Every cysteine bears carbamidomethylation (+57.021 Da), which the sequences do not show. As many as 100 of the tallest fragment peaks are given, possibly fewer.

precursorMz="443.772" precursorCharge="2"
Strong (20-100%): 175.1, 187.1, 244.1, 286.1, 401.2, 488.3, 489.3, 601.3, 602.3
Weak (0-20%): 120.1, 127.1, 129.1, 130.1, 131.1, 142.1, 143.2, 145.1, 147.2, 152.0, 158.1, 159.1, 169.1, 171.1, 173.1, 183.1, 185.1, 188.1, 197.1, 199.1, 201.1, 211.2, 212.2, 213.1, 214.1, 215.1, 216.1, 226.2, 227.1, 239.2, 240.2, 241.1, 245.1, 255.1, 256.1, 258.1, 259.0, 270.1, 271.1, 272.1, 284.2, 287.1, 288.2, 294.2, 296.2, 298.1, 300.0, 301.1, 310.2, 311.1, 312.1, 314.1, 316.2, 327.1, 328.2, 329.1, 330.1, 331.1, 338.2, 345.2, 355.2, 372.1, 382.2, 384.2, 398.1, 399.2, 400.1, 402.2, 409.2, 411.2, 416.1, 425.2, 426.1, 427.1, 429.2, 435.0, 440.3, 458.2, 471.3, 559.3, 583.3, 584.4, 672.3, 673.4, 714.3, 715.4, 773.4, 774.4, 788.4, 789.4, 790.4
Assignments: 175.1 (y1); 288.2 (y2); 401.2 (y3); 488.3 (y4); 601.3 (y5); 173.1 (b2); 286.1 (b3); 158.1 (y1-NH3); 271.1 (y2-NH3); 471.3 (y4-NH3); 382.2 (b4-NH3); 145.1 (a2); 258.1 (a3); 402.2 (y3 13C); 489.3 (y4 13C); 602.3 (y5 13C)
Assignment: N[+0.9840]GLLSIIR
Assignment confidence: almost certain, 99%
PTMs: deamidation on N1
Formula: C39H71N11O12
Matched intensity: 38%
Cleavages seen: 6 of 7

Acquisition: The sample was obtained from Plasmodium berghei anka. Sample conditions: strain: ANKA. Fragments were measured at unit resolution, so match them within 0.5 m/z.